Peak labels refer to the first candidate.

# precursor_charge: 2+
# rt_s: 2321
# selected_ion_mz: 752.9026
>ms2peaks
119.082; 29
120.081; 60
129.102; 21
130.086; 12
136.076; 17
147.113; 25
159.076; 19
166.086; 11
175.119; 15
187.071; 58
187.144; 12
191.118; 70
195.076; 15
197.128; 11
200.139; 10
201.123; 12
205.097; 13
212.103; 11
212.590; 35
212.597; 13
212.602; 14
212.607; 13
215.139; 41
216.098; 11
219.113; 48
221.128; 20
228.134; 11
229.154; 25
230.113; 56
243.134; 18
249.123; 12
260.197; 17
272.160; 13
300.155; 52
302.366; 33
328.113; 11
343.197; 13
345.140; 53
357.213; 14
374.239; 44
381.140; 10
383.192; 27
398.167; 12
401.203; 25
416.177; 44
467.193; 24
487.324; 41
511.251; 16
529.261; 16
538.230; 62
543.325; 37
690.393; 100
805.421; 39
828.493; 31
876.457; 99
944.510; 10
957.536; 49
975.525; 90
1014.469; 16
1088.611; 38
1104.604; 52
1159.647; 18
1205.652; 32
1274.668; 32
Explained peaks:
immonium F: 120.081
b2: 187.071
b3: 300.155
y9: 1104.604
y8: 957.536
y3: 374.239
y4: 487.324
y10: 1205.652
y7: 828.493
b4-18: 383.192
y1: 147.113
b4: 401.203
y1-18: 129.102
a2: 159.076
y2: 260.197
y3-17: 357.213
a3: 272.160
y1-17: 130.086
Match: GELTFENNIINIK (0.99)
Theoretical neutral mass: 1503.7933 Da
Mass error: -1.8 ppm
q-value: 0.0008

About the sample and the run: The sample analysed here came from Legionella pneumophila. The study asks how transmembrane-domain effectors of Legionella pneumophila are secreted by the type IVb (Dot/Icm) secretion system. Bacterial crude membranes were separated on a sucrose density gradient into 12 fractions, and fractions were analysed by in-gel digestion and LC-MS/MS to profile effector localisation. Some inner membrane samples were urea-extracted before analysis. The peptides come from proteins digested with trypsin. Note that the data were acquired on Q Exactive with HCD fragmentation.